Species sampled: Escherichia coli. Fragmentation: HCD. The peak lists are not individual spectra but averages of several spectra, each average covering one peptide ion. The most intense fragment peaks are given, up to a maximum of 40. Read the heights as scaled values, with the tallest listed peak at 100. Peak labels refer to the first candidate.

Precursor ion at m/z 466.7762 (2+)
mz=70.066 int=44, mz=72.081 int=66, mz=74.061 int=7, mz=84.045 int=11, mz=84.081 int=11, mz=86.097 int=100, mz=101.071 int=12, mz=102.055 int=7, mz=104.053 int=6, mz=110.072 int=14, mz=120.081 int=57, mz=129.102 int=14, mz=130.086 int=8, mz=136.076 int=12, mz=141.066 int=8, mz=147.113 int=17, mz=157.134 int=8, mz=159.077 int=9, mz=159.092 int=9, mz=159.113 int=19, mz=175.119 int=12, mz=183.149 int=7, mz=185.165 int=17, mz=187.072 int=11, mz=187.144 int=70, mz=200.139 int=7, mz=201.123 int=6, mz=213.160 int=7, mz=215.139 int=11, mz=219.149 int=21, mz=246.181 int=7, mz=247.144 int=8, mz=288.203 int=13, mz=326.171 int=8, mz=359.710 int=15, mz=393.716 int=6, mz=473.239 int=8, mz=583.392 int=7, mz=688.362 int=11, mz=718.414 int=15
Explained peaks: 147.11 y1 +K; 246.18 y2 +V; 718.41 y6; 359.71 y6^2; 215.14 b2 +TI; 129.10 y1-18; 130.09 y1-17; 74.06 a1; 187.14 a2; 219.15 int(FV-28); 247.14 int(FV); 326.17 int(PLD); 473.24 int(PLDF); 70.07 immonium P; 72.08 immonium V; 84.08 immonium K-17; 86.10 immonium L/I; 120.08 immonium F
Best candidate: TIPLDFVK, 0.90
Modified residues: none | Chemical formula: C45H73N9O12 | Theoretical neutral mass: 931.5379 Da | Matched intensity: 69% | Protein match: Uncharacterized protein YjiK (yjiK, P39382)